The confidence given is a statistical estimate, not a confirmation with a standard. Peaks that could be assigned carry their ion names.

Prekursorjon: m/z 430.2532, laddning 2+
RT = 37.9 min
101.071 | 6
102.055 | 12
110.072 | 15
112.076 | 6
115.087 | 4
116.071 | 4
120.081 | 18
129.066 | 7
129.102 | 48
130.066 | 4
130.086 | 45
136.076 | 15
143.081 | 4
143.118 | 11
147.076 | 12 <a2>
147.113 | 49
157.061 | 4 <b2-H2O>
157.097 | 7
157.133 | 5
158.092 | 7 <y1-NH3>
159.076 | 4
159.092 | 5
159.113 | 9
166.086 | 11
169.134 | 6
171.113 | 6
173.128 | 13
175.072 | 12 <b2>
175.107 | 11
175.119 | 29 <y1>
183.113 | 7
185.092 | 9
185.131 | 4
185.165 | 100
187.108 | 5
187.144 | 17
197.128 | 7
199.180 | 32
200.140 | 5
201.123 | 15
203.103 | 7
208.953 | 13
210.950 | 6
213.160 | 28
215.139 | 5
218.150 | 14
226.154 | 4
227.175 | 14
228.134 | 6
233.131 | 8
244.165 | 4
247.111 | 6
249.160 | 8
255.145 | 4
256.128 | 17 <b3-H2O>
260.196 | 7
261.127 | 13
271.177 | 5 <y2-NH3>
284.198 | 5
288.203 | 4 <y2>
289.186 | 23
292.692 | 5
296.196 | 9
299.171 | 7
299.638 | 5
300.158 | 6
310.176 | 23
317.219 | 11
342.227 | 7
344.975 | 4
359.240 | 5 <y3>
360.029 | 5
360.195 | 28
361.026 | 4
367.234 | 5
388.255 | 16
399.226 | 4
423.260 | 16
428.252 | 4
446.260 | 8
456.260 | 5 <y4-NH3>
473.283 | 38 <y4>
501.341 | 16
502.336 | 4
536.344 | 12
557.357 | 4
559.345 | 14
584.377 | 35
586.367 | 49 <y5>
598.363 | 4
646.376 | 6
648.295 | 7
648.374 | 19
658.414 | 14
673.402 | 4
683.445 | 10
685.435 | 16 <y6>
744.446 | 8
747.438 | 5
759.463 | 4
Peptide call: SSVINALR [99%]
Calculated monoisotopic mass: 858.4923 Da; Precursor mass error: -0.5 ppm; Cleavages seen: 6 of 7; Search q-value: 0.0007; Measured neutral mass: 858.492 Da; Order taken from the database: none

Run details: This one is from Drosophila melanogaster. Digest: trypsin. Instrument: Q Exactive (fragmentation by HCD).